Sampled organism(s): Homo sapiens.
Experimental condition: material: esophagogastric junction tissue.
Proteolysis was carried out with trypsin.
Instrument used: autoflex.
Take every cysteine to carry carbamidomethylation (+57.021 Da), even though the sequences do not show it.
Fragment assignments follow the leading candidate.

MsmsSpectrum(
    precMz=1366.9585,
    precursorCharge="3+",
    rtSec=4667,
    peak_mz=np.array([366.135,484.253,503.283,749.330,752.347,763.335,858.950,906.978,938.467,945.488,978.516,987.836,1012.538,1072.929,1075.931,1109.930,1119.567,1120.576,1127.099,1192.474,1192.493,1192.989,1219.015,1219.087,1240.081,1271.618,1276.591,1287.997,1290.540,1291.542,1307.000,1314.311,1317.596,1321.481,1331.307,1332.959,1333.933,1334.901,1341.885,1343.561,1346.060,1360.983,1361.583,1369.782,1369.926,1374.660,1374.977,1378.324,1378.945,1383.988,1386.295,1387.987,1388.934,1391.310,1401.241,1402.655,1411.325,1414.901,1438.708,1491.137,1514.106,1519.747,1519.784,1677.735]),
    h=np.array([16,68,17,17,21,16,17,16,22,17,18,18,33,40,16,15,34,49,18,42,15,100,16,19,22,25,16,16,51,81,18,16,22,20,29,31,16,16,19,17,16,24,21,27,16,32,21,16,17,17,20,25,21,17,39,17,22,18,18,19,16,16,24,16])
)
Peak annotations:
y11	1343.561
y18 2+	1072.929
y21 2+	1192.493
y23 2+	1290.540
b4	484.253
b10	1119.567
b14	1519.784
Possible peptides:
1. LCPLPPACPLPGFVPVPAAPQAGQCCPQYSCACNTSR, tentative, 60%
2. another sequence or form, tentative, 40%